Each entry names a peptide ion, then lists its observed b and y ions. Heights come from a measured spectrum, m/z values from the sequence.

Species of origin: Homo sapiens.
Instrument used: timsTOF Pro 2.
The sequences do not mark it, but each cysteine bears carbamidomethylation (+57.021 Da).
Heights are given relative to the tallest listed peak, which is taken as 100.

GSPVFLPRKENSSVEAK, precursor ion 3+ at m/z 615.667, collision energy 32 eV
218.150 19 y2
242.114 19 b3
347.193 18 y3
446.261 12 y4
556.317 12 b10²⁺
574.307 15 y10²⁺
601.334 12 b6
620.325 35 y6
622.833 16 y11²⁺
679.375 21 y12²⁺
752.910 100 y13²⁺
802.444 20 y14²⁺
850.970 21 y15²⁺
863.411 16 y8
982.583 4 b9
991.505 9 y9

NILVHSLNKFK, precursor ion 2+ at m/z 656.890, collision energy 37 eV
341.218 63 b3
440.287 100 b4
577.346 74 b5
873.494 29 y7
972.562 66 y8
1019.600 48 b9
1085.647 50 y9

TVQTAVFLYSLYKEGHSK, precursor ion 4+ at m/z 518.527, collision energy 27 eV
329.182 14 b3
501.267 25 b5
524.775 100 y9²⁺
557.268 73 y5
600.335 52 b6
606.306 99 y10²⁺
662.848 74 y11²⁺
685.363 47 y6
736.383 97 y12²⁺
785.917 79 y13²⁺
848.426 41 y7
1048.542 48 y9